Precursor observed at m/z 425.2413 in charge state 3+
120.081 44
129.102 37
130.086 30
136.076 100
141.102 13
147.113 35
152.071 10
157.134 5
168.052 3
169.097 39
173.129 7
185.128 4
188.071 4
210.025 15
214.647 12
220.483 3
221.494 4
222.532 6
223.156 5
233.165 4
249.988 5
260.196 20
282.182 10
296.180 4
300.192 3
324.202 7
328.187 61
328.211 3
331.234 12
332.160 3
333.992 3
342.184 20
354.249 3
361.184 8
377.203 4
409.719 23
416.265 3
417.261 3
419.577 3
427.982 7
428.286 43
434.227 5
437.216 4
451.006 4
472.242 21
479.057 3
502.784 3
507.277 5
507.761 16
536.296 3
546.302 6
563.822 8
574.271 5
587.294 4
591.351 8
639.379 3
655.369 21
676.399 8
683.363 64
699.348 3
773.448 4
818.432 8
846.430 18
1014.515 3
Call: FLREHYPALK (near certain, 99%)
Modifications: none | Elemental formula: C61H92N16O14 | Precursor mass error: +3.3 ppm | Share of listed intensity explained: 73% | Bonds covered: 9 of 9 | From protein: 26S proteasome non-ATPase regulatory subunit 2 (LOC113499000, A0A7E5W4C9) | Protein positions: 78-87 | Neutral mass: 1272.702 Da | Residues whose order the peaks leave open: none
Peak annotations:
F immonium 120.081
y1-H2O 129.102
y1-NH3 130.086
Y immonium 136.076
int. PA-CO 141.102
y1 147.113
int. AL-CO 157.134
int. PA 169.097
int. AL 185.128
y4++ 214.647
a2 233.165
y2 260.196
int. PAL 282.182
y5++ 296.180
y3 331.234
int. YPA 332.160
b5++ 342.184
b3 417.261
y4 428.286
b7++ 472.242
y8++ 507.277
b8++ 507.761
int. LREH 536.296
b4 546.302
y9++ 563.822
y5 591.351
a5 655.369
b5 683.363
a6 818.432
b6 846.430
b8 1014.515

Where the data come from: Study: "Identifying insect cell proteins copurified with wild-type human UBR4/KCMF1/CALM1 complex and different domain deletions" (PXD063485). The analysed material came from Trichoplusia ni. Conditions of this sample: strain: High Five cells; material: purified recombinant human UBR4/KCMF1/CALM1 complex with copurified insect proteins; extract: HisTrap affinity and size-exclusion purification. The peptides come from proteins digested with trypsin. Measured on Orbitrap Exploris 480 (HCD).